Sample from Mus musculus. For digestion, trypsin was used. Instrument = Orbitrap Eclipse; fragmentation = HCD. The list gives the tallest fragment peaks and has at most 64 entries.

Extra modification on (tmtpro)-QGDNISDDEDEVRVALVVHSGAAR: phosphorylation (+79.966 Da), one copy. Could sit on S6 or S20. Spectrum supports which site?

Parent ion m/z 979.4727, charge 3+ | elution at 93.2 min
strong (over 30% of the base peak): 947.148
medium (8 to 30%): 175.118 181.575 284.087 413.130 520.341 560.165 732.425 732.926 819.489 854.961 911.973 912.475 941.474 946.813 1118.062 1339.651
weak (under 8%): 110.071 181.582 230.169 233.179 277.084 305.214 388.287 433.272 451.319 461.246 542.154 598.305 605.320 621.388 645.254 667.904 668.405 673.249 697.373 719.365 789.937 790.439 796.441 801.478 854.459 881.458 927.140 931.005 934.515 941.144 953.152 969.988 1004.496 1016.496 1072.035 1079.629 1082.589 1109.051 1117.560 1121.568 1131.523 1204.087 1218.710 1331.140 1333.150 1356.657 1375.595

S6 fits y13²⁺ at 667.904, y14²⁺ at 732.425 and y17²⁺ at 911.973; the alternative, S20, fails to. Site = S6; peptide = (tmtpro)-QGDNIS(ph)DDEDEVRVALVVHSGAAR.

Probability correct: 99%
Matched peaks:
946.813 → p-H3PO4³⁺
854.961 → y16²⁺ iso1
912.475 → y17²⁺ iso1
732.926 → y14²⁺ iso1
911.973 → y17²⁺
175.118 → y1
732.425 → y14²⁺
605.320 → b3
668.405 → y13²⁺ iso1
433.272 → b1
667.904 → y13²⁺
854.459 → y16²⁺
305.214 → intact tag
1117.560 → y21-H3PO4²⁺
598.305 → y6
110.071 → H immonium
1079.629 → y11
790.439 → y15²⁺ iso1
697.373 → y7
1131.523 → b8-H3PO4
719.365 → b4
461.246 → y5
796.441 → y8
1375.595 → b10-H3PO4
1016.496 → b7-H3PO4
789.937 → y15²⁺
1218.710 → y12-NH3